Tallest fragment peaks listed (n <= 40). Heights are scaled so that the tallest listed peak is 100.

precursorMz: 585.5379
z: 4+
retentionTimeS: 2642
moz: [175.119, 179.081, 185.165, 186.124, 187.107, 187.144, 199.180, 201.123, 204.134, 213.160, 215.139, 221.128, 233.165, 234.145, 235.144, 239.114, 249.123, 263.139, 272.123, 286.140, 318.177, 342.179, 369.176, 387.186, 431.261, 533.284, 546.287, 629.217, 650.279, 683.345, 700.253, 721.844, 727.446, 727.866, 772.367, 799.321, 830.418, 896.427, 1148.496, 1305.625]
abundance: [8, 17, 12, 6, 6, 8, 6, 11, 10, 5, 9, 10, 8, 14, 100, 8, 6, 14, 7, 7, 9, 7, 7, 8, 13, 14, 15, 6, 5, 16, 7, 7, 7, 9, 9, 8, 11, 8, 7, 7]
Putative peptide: YVGDITFTHFDNVFHDLNGK
How sure: 0.99
Matched intensity: 67%; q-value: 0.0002; Protein match: 2-hydroxyacid dehydrogenase (RIL182_03863, A0AAQ2UFW5); Position in protein: 128-147; Organism: Roseburia intestinalis; Neutral mass: 2338.122 Da; Residues the ladder does not order: Y1-V2, G3-I5, T6-F7, F10-V13, G19-K20
Ions assigned: y2-H2O = 186.12; y2-NH3 = 187.11; internal IT-CO = 187.14; y2 = 204.13; internal IT = 215.14; internal TF-CO = 221.13; a2 = 235.14; internal TH = 239.11; internal TF = 249.12; b2 = 263.14; internal VGD = 272.12; internal GDI = 286.14; y3 = 318.18; y6^2 = 342.18; internal GDIT = 387.19; y4 = 431.26; y5 = 546.29; y6 = 683.35; y12^2 = 721.84; y13^2 = 772.37; y7 = 830.42; y15^2 = 896.43; y11 = 1305.63

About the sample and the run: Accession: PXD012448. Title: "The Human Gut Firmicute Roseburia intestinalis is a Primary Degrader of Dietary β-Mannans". The sample material stems from Roseburia intestinalis L1-82. Proteins were cut into peptides with trypsin. Recorded with HCD fragmentation (instrument: Q Exactive).